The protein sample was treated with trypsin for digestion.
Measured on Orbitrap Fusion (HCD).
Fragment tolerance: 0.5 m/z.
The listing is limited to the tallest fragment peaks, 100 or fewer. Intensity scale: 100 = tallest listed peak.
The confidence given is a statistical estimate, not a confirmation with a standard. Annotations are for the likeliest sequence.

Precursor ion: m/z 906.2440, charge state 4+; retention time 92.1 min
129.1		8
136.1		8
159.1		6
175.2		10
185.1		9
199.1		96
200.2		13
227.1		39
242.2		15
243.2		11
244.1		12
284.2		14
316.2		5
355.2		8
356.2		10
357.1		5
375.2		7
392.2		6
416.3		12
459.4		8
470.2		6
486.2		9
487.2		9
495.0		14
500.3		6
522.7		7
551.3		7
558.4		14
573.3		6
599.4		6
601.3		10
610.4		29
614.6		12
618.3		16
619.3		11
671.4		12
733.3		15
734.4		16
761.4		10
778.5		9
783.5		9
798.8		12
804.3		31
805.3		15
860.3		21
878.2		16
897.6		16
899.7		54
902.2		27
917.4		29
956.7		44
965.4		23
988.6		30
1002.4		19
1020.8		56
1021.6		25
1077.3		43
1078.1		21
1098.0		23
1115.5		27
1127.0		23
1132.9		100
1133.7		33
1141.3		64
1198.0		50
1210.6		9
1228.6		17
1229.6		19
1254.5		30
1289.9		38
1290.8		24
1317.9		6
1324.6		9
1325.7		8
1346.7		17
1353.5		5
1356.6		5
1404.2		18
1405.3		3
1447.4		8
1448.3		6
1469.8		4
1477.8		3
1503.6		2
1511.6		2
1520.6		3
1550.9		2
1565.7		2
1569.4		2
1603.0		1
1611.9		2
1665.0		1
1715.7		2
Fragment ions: y1 (175.2), y3 (416.3), y5 (618.3), y6 (733.3), y7 (804.3), y8 (917.4), y8++ (459.4), y9 (988.6), y9++ (495.0), y10++ (551.3), y11 (1229.6), y16++ (899.7), y17++ (956.7), y18++ (1020.8), y19++ (1077.3), y20++ (1141.3), y20+++ (761.4), y21++ (1198.0), y22++ (1254.5), y23++ (1289.9), y23+++ (860.3), y24++ (1346.7), y25++ (1404.2), y26++ (1447.4), y26+++ (965.4), y31+++ (1132.9), b2 (227.1), b3 (284.2), b5 (486.2), b10++ (522.7), b11 (1115.5), b11++ (558.4), b12 (1228.6), b13++ (671.4), b14 (1469.8), b24++ (1317.9), b25++ (1353.5), b12-H2O (1210.6), b13-NH3 (1324.6), a2 (199.1), b6 or y5-NH3 (601.3), y7 isotope (805.3), b13-NH3 isotope (1325.7)
Potential peptides: {"LIGSDDQSDIALLQIQNPSK[Trimethyl]LTQIAIADSDKLR": 0.80}
Neutral mass: 3620.947 Da